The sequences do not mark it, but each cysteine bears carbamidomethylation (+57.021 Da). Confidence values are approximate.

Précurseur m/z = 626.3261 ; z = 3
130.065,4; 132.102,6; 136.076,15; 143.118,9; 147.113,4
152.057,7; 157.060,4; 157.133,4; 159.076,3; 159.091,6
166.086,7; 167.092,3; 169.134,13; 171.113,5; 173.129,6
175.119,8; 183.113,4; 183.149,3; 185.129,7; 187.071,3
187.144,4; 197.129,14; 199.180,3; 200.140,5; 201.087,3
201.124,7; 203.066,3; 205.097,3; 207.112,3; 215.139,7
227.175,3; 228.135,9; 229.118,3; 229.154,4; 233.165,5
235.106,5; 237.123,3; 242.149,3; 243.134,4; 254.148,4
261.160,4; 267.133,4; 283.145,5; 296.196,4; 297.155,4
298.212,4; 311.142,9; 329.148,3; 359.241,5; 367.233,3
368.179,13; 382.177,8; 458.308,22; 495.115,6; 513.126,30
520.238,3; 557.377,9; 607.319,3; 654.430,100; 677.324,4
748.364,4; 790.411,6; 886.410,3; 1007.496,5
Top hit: SDFGLESTTGEVPVVAIR (prob. 90%)
Mods: none
Chemical formula: C82H133N21O29
Cleavages seen: 7 of 17
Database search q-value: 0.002
Assignments: 175.119 -> y1, 359.241 -> y3, 458.308 -> y4, 557.377 -> y5, 654.430 -> y6, 203.066 -> b2, 520.238 -> b5, 296.196 -> internal VPV, 367.233 -> internal PVVA

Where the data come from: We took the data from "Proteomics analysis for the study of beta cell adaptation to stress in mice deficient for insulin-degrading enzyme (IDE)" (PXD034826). The material is from Mus musculus. Sample details: strain: NOD; material: pancreatic islets. The digestion used trypsin. The experiment used timsTOF as its mass spectrometer. Processing: isotope clusters collapsed and converted to charge 1; other peaks left as measured.